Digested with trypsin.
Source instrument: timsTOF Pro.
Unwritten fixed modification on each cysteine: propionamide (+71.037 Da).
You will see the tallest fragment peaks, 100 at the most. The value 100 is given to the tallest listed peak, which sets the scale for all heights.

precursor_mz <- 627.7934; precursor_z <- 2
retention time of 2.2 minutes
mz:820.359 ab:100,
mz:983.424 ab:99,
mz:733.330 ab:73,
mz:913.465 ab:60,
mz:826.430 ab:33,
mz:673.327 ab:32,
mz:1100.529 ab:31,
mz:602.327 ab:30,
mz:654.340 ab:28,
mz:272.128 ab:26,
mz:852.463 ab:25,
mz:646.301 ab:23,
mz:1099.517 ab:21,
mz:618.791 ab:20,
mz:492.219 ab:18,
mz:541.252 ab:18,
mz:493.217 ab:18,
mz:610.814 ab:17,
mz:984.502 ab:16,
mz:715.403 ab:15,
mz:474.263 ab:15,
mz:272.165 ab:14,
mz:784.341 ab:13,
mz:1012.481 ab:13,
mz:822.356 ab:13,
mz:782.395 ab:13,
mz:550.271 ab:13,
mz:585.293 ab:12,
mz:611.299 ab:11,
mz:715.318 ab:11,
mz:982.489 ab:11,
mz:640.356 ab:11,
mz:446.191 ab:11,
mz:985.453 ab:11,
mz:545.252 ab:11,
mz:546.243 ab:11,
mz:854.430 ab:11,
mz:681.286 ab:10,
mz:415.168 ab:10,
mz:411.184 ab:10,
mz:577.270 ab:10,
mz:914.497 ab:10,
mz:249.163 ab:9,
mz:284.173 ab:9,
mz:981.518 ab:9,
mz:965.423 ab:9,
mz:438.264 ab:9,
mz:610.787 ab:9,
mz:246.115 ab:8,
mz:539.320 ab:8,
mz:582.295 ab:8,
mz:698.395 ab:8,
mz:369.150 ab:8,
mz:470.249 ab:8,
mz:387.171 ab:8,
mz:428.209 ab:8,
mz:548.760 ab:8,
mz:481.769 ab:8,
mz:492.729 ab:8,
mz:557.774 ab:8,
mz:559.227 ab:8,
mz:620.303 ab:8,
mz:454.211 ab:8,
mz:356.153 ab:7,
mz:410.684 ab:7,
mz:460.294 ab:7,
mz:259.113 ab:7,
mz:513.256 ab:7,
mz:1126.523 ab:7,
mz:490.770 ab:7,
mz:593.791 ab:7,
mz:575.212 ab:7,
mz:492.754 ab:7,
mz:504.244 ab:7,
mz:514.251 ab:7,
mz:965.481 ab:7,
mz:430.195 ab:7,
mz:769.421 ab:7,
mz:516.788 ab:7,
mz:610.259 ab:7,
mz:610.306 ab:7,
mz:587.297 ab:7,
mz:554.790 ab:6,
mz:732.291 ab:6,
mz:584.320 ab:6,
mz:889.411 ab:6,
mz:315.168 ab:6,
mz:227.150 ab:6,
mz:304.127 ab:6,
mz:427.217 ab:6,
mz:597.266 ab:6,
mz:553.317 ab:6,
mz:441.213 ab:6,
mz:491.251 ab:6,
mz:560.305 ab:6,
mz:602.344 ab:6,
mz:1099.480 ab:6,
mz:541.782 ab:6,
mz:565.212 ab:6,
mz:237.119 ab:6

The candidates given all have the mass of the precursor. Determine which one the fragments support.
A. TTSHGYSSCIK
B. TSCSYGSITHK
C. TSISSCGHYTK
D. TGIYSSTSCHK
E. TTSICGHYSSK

Selected: D, TGIYSSTSCHK. Matched b and y ions per candidate: 1 for A, 2 for B, 1 for C, 11 for D and 1 for E.

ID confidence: firm
What each peak is: 284.173 = y2 | 545.252 = y4 | 646.301 = y5 | 733.330 = y6 | 820.359 = y7 | 410.684 = y7^2 | 983.424 = y8 | 492.219 = y8^2 | 548.760 = y9^2 | 577.270 = y10^2 | 272.165 = b3 | 715.318 = y6-18 | 965.423 = y8-18 | 504.244 = b5-18 | 618.791 = prec-18^2
Likely interfering peptide: FQQHIQAQQK (2+, m/z 628.33): 541.252 = b4 | 602.327 = y5 | 654.340 = b5 | 782.395 = b6